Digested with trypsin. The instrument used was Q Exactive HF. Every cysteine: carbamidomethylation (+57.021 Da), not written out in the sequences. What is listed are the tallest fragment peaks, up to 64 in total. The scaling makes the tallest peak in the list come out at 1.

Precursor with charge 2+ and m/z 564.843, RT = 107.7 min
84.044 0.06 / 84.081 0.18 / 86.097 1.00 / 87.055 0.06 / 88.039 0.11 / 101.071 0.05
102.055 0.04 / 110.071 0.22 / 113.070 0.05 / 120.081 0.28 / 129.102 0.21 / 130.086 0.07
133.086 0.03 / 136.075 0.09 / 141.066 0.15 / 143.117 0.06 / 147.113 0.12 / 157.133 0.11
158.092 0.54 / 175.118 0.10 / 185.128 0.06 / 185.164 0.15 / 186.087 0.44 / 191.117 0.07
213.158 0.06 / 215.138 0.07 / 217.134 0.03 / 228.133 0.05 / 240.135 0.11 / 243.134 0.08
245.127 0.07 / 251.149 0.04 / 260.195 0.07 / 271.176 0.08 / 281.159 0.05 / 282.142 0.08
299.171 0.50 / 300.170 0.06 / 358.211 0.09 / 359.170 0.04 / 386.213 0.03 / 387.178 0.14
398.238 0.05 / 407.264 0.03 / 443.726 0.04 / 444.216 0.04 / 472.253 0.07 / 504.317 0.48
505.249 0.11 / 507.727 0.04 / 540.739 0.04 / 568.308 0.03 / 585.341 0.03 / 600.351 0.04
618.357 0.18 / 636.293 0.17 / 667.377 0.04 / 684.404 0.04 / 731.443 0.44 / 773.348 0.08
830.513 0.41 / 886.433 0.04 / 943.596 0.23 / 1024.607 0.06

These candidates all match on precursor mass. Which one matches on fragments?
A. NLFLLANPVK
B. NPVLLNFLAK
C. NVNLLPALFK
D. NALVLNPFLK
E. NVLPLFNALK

The answer is D, NALVLNPFLK. Tally of matched b and y ions: 2 for A, 1 for B, 2 for C, 11 for D and 3 for E.

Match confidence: very high
Assigned peaks:
  147.113 y1
  260.195 y2
  407.264 y3
  504.317 y4
  618.357 y5
  731.443 y6
  830.513 y7
  943.596 y8
  186.087 b2
  299.171 b3
  398.238 b4
  129.102 y1-H2O
  130.086 y1-NH3
  281.159 b3-H2O
  282.142 b3-NH3
  87.055 a1
  158.092 a2
  271.176 a3
  157.133 internal-AL-CO
  185.128 internal-AL
  185.164 internal-LV-CO
  213.158 internal-LV
  217.134 internal-PF-CO
  228.133 internal-LN
  245.127 internal-PF
  358.211 internal-PFL
  359.170 internal-NPF
  472.253 internal-LNPF
  84.081 immonium K-NH3
  86.097 immonium L/I
  120.081 immonium F